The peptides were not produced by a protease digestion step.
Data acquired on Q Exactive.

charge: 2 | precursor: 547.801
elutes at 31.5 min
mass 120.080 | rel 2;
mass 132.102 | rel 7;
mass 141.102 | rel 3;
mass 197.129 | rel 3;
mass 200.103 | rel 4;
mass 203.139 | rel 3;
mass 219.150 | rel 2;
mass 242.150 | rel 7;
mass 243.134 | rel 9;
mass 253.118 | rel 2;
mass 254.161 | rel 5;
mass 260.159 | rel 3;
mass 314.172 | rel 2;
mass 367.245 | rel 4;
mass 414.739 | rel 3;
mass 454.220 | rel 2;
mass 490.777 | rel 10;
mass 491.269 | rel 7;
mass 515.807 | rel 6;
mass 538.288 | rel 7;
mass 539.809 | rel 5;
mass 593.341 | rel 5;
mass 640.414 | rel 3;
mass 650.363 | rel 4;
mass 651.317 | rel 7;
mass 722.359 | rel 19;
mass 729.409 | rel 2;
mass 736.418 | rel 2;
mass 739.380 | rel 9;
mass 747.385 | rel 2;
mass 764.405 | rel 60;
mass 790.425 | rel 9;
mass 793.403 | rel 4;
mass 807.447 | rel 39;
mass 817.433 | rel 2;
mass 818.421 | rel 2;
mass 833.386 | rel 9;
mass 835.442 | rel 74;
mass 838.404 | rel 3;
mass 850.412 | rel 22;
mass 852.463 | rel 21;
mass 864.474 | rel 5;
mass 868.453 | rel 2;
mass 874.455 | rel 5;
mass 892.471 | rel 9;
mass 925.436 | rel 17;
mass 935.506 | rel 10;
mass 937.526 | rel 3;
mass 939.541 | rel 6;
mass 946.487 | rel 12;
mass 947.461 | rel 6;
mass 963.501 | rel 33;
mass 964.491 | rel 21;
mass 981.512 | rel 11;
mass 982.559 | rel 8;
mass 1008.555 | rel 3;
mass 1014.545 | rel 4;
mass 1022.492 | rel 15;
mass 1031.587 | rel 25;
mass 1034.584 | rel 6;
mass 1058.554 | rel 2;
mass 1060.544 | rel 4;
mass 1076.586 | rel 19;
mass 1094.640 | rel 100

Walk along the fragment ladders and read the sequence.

The neutral mass is 1093.587 Da for the 2+ precursor at m/z 547.801.

Series: y; read from: C-terminus; start: water plus a proton (19.018):
y1 132.102: +113.084 = L/I
y2 260.159: +128.057 = Q
y? 981.512: +721.353 = an unresolved gap
Delta (MH+ - last y): 113.08 = L/I

From the N-terminus, the b series, with one proton (1.007) as its origin:
b? 367.245: +366.238 = an unresolved gap
b? 593.341: +226.096 = possibly E + P
b? 650.363: +57.022 = G
b? 764.405: +114.042 = N
b? 835.442: +71.037 = A
b? 963.501: +128.059 = Q
From the end of the b ladder to the whole peptide (MH+, less water): 113.08 = L/I

Between the cleavages of b 367.245 and y 981.512, by the precursor mass: 253.15 = possibly P + R

What the steps support is L[gap 253.15][gap 226.096]GNAQL; they leave the rest open. L stands for leucine or isoleucine, which have the same mass.

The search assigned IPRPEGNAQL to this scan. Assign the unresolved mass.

- PR: calculated 253.154, observed 253.15
- PE: calculated 226.095, observed 226.096
The peptide's calculated mass is 1093.588 Da.

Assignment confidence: 99%
Interpreted peaks: [(132.10, "y1"), (260.16, "y2"), (981.51, "y9"), (367.25, "b3"), (593.34, "b5"), (650.36, "b6"), (764.41, "b7"), (835.44, "b8"), (963.50, "b9"), (242.15, "y2-H2O"), (243.13, "y2-NH3"), (314.17, "y3-NH3"), (964.49, "y9-NH3"), (747.39, "b7-NH3"), (817.43, "b8-H2O"), (818.42, "b8-NH3"), (807.45, "a8"), (935.51, "a9"), (651.32, "internal-PRPEGN")]